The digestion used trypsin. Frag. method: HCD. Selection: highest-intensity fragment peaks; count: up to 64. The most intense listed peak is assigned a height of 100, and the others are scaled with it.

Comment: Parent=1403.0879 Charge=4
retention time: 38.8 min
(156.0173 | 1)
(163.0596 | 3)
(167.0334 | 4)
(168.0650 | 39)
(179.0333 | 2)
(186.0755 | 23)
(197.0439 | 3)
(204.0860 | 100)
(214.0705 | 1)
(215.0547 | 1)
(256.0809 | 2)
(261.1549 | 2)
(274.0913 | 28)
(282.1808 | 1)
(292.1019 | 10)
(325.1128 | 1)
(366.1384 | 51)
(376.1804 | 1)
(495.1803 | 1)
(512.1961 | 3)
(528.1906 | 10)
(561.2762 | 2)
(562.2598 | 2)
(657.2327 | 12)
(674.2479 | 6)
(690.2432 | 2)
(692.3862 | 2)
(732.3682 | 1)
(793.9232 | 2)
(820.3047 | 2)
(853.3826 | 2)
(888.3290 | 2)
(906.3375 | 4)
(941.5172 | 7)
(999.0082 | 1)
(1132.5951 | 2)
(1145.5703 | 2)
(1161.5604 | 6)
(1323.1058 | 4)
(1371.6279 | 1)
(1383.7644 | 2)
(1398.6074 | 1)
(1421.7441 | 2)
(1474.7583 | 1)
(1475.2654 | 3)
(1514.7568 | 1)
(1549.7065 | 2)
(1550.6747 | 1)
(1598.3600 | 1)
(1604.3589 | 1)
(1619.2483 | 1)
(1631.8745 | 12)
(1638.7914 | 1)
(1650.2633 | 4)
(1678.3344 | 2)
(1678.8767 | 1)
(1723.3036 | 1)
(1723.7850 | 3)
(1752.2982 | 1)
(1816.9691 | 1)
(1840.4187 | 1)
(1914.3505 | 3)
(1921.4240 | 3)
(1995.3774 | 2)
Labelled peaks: none
Sequence: no reliable match
Measured neutral mass: 5608.322 Da